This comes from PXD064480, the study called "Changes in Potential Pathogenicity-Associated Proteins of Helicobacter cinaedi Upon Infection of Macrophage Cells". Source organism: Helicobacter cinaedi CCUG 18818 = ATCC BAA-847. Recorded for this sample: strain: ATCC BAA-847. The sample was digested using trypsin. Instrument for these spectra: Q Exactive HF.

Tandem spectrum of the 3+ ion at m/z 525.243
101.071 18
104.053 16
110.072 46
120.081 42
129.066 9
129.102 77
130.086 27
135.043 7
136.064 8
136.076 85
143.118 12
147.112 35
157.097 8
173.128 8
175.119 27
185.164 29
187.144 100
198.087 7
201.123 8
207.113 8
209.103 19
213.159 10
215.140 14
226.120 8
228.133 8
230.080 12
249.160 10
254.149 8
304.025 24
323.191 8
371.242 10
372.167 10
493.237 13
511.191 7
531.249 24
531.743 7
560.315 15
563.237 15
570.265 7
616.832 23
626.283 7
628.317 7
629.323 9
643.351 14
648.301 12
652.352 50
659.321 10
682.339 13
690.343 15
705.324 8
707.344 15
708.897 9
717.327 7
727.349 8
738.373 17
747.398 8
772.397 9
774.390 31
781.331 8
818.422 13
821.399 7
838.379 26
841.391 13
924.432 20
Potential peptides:
- TLYAHM[Oxidation]NSFASGMK: 90%
Modified residues: oxidation on M6
Intensity explained: 45%
Bonds covered: 6 of 13
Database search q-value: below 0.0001
Fragment annotation: imm. M = 104.053, imm. H = 110.072, imm. F = 120.081, y1-H2O+ = 129.102, y1-NH3+ = 130.086, imm. Y = 136.076, y1+ = 147.112, a2+ = 187.144, b2+ = 215.140, int(YAH) = 372.167, y5+ = 493.237, y10-CH4SO++ = 531.249, y10++ = 563.237, y7+ = 727.349, y8+ = 841.391